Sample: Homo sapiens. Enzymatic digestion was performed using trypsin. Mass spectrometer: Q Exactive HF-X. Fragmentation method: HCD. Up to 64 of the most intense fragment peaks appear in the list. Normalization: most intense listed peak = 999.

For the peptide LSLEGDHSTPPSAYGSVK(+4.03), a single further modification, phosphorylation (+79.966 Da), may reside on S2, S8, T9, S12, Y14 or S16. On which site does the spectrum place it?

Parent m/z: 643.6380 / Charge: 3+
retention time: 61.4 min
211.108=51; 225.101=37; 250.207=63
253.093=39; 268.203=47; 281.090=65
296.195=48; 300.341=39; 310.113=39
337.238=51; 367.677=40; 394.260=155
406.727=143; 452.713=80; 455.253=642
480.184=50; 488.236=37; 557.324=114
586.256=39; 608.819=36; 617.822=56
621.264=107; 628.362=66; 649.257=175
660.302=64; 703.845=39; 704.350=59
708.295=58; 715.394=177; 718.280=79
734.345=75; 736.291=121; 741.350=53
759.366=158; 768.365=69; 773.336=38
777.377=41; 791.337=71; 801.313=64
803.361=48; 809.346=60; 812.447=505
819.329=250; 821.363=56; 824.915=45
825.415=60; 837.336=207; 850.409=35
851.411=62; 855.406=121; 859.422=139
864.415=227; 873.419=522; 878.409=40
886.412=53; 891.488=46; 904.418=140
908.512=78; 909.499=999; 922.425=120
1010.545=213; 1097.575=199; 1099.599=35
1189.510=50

The evidence from b2 at 281.090, y15++ at 768.365 and y11 at 1097.575 fits S2 and not S8. The evidence from y15++ at 768.365, y10 at 1010.545 and y11 at 1097.575 fits S2 and not T9. y9++ at 455.253, y8 at 812.447 and y9 at 909.499: consistent with S2, not with S12. The modification is placed on S2, which gives LS(+79.97)LEGDHSTPPSAYGSVK(+4.03).

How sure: high, 99%
Annotation:
| m/z | ion |
|---|---|
| 225.101 | int(HS) |
| 250.207 | y2 |
| 253.093 | a2 |
| 281.090 | b2 |
| 296.195 | b3-H3PO4 |
| 310.113 | int(GDH) |
| 337.238 | y3 |
| 367.677 | b7-H3PO4++ |
| 394.260 | y4 |
| 406.727 | y8++ |
| 455.253 | y9++ |
| 557.324 | y5 |
| 608.819 | y12-H2O++ |
| 617.822 | y12++ |
| 628.362 | y6 |
| 703.845 | y14++ |
| 704.350 | y14++ isotope |
| 715.394 | y7 |
| 734.345 | b7-H3PO4 |
| 759.366 | y15-H2O++ |
| 768.365 | y15++ |
| 812.447 | y8 |
| 824.915 | y16++ |
| 825.415 | y16++ isotope |
| 859.422 | y17-H3PO4++ |
| 891.488 | y9-H2O |
| 909.499 | y9 |
| 922.425 | b9-H3PO4 |
| 1010.545 | y10 |
| 1097.575 | y11 |